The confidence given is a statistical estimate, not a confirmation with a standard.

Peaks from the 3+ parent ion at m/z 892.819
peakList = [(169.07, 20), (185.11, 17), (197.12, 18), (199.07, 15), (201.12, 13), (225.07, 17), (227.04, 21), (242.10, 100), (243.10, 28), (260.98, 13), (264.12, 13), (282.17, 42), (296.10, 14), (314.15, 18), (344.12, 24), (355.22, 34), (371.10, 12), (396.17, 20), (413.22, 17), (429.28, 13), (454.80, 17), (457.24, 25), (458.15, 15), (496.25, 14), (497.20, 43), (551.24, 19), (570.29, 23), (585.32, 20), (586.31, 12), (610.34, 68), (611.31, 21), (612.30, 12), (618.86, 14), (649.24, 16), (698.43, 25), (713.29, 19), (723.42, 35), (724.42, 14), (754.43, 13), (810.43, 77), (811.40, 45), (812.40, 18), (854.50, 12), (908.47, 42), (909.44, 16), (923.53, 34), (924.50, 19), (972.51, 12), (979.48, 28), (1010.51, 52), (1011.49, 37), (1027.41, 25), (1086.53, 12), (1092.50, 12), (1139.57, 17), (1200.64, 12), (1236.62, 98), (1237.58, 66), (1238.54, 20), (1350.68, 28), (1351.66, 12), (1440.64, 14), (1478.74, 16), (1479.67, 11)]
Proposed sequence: LQLPVFLQQMQNPESLSILTNPR[+10.0083] - 99%
PTMs: a heavy SILAC label on R23 | Formula: C113[13C]6H196N28[15N]4O35S | Protein match: Ubiquilin-4 (UBQLN4, Q9NRR5) | Species: Homo sapiens | Neutral mass: 2675.435 Da | Order taken from the database: L1-Q2, P4-V5, L7-M10
Peak identities: 185.11: y1; 225.07: b2-NH3; 242.10: b2; 264.12: y2-H2O; 282.17: y2; 355.22: b3; 396.17: y3; 497.20: y4; 551.24: b5; 570.29: y10^2; 610.34: y5; 611.31: y5 isotope; 618.86: y11^2; 698.43: b6; 723.42: y6; 724.42: y6 isotope; 810.43: y7; 923.53: y8; 924.50: y8 isotope; 1010.51: y9; 1011.49: y9 isotope; 1139.57: y10; 1236.62: y11; 1237.58: y11 isotope; 1350.68: y12; 1351.66: y12 isotope; 1440.64: b12; 1478.74: y13; 1479.67: y13 isotope

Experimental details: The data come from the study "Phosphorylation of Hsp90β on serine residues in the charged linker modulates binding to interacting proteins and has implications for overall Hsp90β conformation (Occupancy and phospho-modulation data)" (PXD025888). The sample originates from Homo sapiens. Which instrument? Orbitrap Fusion. Fragments were measured at unit resolution, so match them within 0.5 m/z.